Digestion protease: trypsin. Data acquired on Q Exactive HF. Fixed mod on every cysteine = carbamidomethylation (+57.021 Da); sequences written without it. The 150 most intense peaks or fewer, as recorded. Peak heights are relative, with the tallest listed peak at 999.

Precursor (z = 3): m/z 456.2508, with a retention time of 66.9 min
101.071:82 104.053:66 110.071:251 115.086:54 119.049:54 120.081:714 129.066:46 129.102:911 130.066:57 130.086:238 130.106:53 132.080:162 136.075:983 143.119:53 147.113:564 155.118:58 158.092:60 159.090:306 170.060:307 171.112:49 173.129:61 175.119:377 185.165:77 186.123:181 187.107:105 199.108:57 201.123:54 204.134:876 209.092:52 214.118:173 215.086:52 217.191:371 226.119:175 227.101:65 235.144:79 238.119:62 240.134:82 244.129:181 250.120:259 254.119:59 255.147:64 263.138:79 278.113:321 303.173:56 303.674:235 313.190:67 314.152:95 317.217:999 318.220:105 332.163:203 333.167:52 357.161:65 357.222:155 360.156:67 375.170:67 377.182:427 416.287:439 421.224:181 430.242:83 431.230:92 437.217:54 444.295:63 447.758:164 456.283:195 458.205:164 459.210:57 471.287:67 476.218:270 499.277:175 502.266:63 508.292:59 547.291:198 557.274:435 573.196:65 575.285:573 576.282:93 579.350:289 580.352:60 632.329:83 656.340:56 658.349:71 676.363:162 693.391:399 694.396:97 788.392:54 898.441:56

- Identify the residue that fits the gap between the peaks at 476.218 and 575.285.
  Taking the difference yields 99.067, in agreement with valine (V), residue mass 99.068.

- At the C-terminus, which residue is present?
  Lysine [K].

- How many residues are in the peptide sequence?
  A total of 12 residues.

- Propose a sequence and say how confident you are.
  DKMTVVNYVLGK
Estimated probability: 0.99

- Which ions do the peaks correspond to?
  y3 317.217, immonium Y 136.075, y1-H2O 129.102, y2 204.134, b5 575.285, y1 147.113, y4 416.287, b5-H2O 557.274, int VNY 377.182, y6 693.391, int NY 278.113, y5 579.350, b4 476.218, int NY-CO 250.120, y1-NH3 130.086, int MTV 332.163, a5 547.291, y2-H2O 186.123, b2 244.129, b2-H2O 226.119, int VN 214.118, b4-H2O 458.205, y6-NH3 676.363, y3 M+1 318.220, y2-NH3 187.107, y6 M+1 694.396, int MTV-H2O 314.152, int MTVV 431.230, int YV 263.138, int YV-CO 235.144, b3 375.170, immonium M 104.053, b2-NH3 227.101, b3-H2O 357.161, int TV-CO 173.129, y5 M+1 580.352, b4-H2O M+1 459.210, b6-H2O 656.340, b7 788.392, int TV 201.123, int LG-CO 143.119, y1-H2O M+1 130.106, int MTV M+1 333.167, int LG 171.112

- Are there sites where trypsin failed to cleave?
  missed=1; after K2.

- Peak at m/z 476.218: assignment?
  Assignment for m/z 476.218: b4, i.e. the first 4 residues (DKMT), charge 1+.